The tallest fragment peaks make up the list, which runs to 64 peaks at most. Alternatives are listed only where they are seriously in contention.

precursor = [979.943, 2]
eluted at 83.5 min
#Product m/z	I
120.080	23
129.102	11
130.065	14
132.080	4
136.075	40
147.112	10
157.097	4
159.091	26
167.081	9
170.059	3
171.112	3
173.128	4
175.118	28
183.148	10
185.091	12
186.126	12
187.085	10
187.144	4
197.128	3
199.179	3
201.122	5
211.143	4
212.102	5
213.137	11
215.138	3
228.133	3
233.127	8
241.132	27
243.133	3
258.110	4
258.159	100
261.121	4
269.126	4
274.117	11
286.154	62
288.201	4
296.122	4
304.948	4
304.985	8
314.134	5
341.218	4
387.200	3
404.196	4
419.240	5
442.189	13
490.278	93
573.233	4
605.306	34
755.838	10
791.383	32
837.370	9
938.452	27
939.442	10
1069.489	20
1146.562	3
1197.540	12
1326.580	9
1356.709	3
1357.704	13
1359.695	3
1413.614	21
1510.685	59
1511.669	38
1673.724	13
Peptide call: WVYPSEQMFWN[Deamidated]AMLR
Match confidence: near certain, 99%
Could also be: none close
Mods: deamidation on N11 | Share of listed intensity explained: 72% | Cleavages seen: 13 of 14 | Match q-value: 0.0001 | Protein's organism: Mus musculus
Interpreted peaks:
* 120.080 = imm(F)
* 136.075 = imm(Y)
* 157.097 = internal PS-CO
* 159.091 = imm(W)
* 167.081 = internal PS-H2O
* 175.118 = y(1)
* 185.091 = internal PS
* 233.127 = internal YP-CO
* 258.159 = a(2)
* 261.121 = internal YP
* 286.154 = b(2)
* 288.201 = y(2)
* 296.122 = internal PSE-H2O
* 314.134 = internal PSE
* 419.240 = y(3)
* 442.189 = internal PSEQ
* 490.278 = y(4)
* 573.233 = internal PSEQM
* 605.306 = y(5)
* 755.838 = y(12)^2
* 791.383 = y(6)
* 837.370 = y(13)^2
* 938.452 = y(7)
* 1069.489 = y(8)
* 1197.540 = y(9)
* 1326.580 = y(10)
* 1413.614 = y(11)
* 1510.685 = y(12)
* 1673.724 = y(13)

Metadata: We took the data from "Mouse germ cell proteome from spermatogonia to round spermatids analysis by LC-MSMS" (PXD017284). The sample was sourced from Mus musculus. Recorded for this sample: material: male germ cells; fraction: fraction 4. Digestion: trypsin. How were the spectra acquired? On Q Exactive HF, using HCD.